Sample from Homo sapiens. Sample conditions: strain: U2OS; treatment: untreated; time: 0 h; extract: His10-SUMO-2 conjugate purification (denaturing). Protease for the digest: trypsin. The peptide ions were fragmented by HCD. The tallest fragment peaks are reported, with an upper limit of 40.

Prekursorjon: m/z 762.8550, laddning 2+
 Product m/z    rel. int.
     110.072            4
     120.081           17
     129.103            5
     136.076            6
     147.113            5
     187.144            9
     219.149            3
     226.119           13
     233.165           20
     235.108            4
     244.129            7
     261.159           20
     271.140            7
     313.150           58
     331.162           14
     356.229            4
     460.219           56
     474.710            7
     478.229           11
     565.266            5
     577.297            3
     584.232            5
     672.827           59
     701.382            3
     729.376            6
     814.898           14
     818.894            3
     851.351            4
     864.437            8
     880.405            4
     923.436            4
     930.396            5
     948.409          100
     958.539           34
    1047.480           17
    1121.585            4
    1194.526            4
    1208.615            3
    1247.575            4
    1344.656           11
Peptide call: [+43.0058]-SLSFVPGNDAEMSK, almost certain
Chemical formula: C64H101N17O24S; Protein: AT-rich interactive domain-containing protein 1B (ARID1B, Q8NFD5); Position in protein: 2024-2037
Explained peaks:
147.113  y1
565.266  y5
851.351  y8
948.409  y9
474.710  y9^2+
1047.480  y10
244.129  b2
331.162  b3
478.229  b4
577.297  b5
129.103  y1-18
930.396  y9-18
226.119  b2-18
313.150  b3-18
460.219  b4-18
235.108  internal SF
584.232  internal PGNDAE
120.081  imm. F